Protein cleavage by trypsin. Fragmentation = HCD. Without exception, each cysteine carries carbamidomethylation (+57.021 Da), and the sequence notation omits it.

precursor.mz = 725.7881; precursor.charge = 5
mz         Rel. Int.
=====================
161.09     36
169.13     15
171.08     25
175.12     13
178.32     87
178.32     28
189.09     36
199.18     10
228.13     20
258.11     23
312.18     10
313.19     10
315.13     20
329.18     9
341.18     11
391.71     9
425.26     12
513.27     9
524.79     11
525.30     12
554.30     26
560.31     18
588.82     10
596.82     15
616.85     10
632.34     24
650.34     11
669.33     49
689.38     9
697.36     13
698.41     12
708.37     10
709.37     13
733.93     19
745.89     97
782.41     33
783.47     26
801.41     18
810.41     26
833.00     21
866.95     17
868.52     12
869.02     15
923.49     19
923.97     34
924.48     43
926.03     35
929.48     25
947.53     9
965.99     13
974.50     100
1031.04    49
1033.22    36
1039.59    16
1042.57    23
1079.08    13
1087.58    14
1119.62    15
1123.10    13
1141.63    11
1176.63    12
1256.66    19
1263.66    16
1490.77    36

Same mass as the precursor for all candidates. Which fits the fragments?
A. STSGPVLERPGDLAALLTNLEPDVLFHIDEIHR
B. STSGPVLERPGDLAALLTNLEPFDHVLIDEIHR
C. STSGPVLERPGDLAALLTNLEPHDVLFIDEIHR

Best fit: C

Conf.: confident, 99%
Identified fragments:
- y16 2+, 974.50
- y12 2+, 745.89
- y17 2+, 1031.04
- y5, 669.33
- y15 2+ 13C, 924.48
- a2, 161.09
- b2, 189.09
- y12, 1490.77
- y15 2+, 923.97
- y6, 782.41
- y4, 554.30
- y13 2+, 810.41
- y7, 929.48
- b2-H2O, 171.08
- y8, 1042.57
- b3-H2O, 258.11
- b4-H2O, 315.13
- internal-NL, 228.13
- y10, 1256.66
- y13-H2O 2+, 801.41
- y14 2+, 866.95
- y22-H2O 2+, 1263.66
- y18 2+, 1087.58
- y11 2+, 697.36
- y16-NH3 2+, 965.99
- y18-NH3 2+, 1079.08
- y19 2+, 1123.10
- y1, 175.12
- internal-PHDVLF, 709.37
- y3, 425.26
- y9, 1141.63
- internal-SGPV, 341.18
- y2, 312.18
- y6 2+, 391.71
- internal-LTN, 329.18